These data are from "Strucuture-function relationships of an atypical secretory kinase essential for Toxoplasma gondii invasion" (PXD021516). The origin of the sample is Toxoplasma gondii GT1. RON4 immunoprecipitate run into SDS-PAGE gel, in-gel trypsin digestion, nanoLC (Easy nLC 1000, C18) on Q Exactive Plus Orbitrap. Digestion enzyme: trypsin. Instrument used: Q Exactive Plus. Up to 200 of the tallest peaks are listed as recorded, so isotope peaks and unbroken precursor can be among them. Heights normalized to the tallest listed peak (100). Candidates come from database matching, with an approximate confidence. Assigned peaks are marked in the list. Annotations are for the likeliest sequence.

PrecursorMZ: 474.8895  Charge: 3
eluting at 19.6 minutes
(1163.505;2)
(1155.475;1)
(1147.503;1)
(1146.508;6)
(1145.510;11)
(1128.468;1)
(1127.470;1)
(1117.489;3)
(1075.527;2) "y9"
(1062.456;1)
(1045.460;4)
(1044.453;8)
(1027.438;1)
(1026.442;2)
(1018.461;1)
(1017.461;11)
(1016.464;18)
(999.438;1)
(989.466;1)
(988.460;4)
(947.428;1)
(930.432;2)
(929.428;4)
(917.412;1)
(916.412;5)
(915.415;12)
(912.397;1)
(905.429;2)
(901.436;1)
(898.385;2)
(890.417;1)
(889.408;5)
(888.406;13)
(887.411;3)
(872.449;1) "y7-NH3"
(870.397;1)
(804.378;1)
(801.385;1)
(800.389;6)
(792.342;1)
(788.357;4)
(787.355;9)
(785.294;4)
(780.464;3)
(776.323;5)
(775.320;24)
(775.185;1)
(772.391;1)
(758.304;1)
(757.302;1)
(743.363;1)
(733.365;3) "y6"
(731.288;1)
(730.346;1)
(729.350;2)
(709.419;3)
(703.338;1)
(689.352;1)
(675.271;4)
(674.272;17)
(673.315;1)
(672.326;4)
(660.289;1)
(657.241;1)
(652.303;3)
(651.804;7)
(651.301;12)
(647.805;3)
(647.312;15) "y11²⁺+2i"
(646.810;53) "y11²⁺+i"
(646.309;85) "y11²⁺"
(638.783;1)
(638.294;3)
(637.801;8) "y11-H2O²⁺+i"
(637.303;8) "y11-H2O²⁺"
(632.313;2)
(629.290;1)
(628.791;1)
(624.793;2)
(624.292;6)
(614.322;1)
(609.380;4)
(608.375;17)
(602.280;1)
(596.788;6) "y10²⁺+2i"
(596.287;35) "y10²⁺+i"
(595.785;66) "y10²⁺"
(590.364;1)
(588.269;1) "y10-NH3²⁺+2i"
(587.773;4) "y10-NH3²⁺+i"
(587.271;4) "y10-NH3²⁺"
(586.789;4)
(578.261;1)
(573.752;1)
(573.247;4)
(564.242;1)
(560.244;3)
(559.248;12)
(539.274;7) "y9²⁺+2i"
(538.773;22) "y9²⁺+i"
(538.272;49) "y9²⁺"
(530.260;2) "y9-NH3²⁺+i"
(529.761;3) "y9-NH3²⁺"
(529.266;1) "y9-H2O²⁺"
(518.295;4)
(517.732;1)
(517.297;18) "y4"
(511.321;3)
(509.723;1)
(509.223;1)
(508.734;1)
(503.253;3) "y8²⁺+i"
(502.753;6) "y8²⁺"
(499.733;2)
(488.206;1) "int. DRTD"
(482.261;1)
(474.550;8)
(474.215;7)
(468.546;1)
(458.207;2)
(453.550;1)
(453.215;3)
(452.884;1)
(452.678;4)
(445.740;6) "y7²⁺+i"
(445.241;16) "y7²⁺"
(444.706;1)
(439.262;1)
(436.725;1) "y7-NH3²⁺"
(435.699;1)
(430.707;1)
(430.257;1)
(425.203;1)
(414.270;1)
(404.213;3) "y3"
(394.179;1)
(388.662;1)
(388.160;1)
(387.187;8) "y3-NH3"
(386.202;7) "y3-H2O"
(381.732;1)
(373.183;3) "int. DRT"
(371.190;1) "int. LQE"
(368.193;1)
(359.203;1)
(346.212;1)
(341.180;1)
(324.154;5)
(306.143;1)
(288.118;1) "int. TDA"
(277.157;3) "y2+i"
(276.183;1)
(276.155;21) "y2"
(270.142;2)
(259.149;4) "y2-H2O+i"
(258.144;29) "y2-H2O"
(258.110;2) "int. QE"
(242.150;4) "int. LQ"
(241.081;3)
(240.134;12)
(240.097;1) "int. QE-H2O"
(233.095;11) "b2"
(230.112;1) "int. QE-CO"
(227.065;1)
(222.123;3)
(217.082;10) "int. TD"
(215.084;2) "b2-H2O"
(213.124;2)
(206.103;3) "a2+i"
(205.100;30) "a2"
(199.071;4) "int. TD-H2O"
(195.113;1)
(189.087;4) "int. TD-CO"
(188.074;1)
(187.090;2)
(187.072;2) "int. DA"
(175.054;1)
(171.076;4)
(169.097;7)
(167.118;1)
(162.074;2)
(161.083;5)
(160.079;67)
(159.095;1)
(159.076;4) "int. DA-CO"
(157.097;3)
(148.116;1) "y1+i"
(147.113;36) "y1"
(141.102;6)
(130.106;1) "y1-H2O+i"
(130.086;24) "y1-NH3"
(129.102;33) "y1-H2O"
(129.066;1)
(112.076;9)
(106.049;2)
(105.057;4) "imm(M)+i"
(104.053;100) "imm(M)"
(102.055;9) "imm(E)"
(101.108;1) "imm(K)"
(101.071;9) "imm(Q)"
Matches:
#1 MTDADRTDLQEK - 0.99
Mods: none; Molecular formula: C56H95N17O24S; Monoisotopic mass: 1421.6457 Da; Mass error: +0.7 ppm; Explained intensity: 61%; Bonds covered: 10 of 11; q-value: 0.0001; Source protein: Heat shock protein (TGGT1_251780, S7V012); Residues: 657-668; Protein's organism: Toxoplasma gondii; Observed mass: 1421.647 Da; Residues whose order the peaks leave open: T7-D8